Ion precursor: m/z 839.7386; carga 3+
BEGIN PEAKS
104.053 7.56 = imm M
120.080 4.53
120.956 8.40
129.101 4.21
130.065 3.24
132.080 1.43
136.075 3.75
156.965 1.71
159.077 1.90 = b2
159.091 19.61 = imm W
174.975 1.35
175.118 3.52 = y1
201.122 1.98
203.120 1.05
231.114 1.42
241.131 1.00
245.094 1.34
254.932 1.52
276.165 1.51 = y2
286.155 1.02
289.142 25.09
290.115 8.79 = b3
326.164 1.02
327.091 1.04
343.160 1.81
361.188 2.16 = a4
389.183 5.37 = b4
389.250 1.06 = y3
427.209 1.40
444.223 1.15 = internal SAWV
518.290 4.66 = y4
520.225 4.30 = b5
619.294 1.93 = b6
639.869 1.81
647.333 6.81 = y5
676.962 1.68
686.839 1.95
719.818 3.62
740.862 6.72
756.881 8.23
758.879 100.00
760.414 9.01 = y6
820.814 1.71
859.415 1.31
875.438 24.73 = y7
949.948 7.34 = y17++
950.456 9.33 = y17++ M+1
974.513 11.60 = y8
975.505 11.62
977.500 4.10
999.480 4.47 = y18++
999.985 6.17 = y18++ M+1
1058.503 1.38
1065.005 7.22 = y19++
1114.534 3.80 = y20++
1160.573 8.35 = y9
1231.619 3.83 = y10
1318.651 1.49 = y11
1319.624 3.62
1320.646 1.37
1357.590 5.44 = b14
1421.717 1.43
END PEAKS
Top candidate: TGMVMVGGEITTSAWVDIEEITR plus a sodium ion in place of a proton (+21.982 Da), site not determined
Match probability: 90%
Lower-ranked matches: n/a
Source protein: S-adenosylmethionine synthase (metK, Q9KUP3); Residues: 49-71

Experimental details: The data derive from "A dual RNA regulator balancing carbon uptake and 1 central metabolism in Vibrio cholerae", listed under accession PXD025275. The biological source of the sample is Vibrio cholerae O1 biovar El Tor str. N16961. Anti-FLAG co-immunoprecipitation from mid-log LB cultures; SP3 cleanup, reduction, alkylation, trypsin digestion; nanoLC on Acclaim PepMap C18 (50 cm) coupled to Q Exactive Plus; Proteome Discoverer SequestHT search. Recorded for this sample: material: cell lysate immunoprecipitate; genotype: wild type with empty vector control; treatment: anti-FLAG pull-down; medium: LB; time: mid-log phase. The digestion used trypsin. Instrument: Q Exactive Plus, HCD.